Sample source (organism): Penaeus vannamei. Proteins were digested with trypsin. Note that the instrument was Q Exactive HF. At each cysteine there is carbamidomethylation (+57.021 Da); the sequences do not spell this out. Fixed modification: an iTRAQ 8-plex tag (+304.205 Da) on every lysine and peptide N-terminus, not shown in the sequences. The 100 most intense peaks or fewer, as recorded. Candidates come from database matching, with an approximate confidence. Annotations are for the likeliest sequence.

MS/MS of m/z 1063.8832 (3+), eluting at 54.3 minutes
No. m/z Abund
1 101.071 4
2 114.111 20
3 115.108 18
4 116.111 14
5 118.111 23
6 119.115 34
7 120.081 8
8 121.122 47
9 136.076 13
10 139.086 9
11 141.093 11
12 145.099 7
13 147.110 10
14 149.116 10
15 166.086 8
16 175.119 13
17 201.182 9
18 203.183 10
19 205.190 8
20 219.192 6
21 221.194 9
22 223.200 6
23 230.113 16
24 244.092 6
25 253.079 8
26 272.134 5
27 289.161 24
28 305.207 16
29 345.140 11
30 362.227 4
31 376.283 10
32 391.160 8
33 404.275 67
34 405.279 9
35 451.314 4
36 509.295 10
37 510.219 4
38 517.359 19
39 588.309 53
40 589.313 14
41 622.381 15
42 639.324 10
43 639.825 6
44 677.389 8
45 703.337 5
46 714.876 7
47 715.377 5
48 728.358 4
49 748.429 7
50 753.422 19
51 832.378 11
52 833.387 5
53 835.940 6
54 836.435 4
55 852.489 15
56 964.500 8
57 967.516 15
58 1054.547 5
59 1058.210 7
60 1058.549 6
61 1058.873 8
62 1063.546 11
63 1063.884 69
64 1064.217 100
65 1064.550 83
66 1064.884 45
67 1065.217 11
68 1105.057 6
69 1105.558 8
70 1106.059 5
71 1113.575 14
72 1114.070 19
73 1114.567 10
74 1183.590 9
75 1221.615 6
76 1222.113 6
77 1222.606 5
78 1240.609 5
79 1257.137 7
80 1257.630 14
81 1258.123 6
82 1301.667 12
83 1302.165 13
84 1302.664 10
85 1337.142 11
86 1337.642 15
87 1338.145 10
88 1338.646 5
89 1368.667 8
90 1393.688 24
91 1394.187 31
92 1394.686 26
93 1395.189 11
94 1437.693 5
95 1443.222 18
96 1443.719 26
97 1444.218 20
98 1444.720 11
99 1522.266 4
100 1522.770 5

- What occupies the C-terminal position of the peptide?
  The residue is arginine (R).

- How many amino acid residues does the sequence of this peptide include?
  25 amino acid residues.

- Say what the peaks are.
  imm. Q 101.071 | reporter 114.111 | reporter 115.108 | reporter 116.111 | reporter 118.111 | reporter 119.115 | reporter 121.122 | y1 175.119 | internal DQ 244.092 | y2-NH3 272.134 | y2 289.161 | internal TDQ 345.140 | a1 376.283 | b1 404.275 | b1 iso1 405.279 | b2 517.359 | y5 588.309 | y5 iso1 589.313 | b3 677.389 | y6 703.337 | y12^2+ 714.876 | y12^2+ iso1 715.377 | b4 748.429 | y7 832.378 | y7 iso1 833.387 | y14^2+ 835.940 | y14^2+ iso1 836.435 | b6 964.500 | precursor^3+ 1063.884 | precursor^3+ iso1 1064.217 | precursor^3+ iso2 1064.550 | precursor^3+ iso3 1064.884 | y19-NH3^2+ 1105.057 | y19-NH3^2+ iso1 1105.558 | y19-NH3^2+ iso2 1106.059 | y19^2+ 1113.575 | y19^2+ iso1 1114.070 | y19^2+ iso2 1114.567 | y21^2+ 1221.615 | y21^2+ iso1 1222.113 | y21^2+ iso2 1222.606 | y22^2+ 1257.137 | y22^2+ iso1 1257.630 | y22^2+ iso2 1258.123 | b20^2+ 1301.667 | b20^2+ iso1 1302.165 | b20^2+ iso2 1302.664 | y23^2+ 1337.142 | y23^2+ iso1 1337.642 | y23^2+ iso2 1338.145 | y23^2+ iso3 1338.646 | y24^2+ 1393.688 | y24^2+ iso1 1394.187 | y24^2+ iso2 1394.686 | y24^2+ iso3 1395.189

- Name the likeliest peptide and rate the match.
  VLCATDQNALELEILVRDEDIGENR [secure]

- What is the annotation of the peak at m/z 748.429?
  The signal at m/z 748.429 corresponds to b4, namely the first 4 residues (VLCA), charge 1+.

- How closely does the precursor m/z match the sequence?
  The calculated m/z comes out at 1063.8836, for an error of -0.4 ppm.

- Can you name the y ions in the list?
  y1, y2, y5, y6, y7, y12, y14, y19, y21, y22, y23 and y24.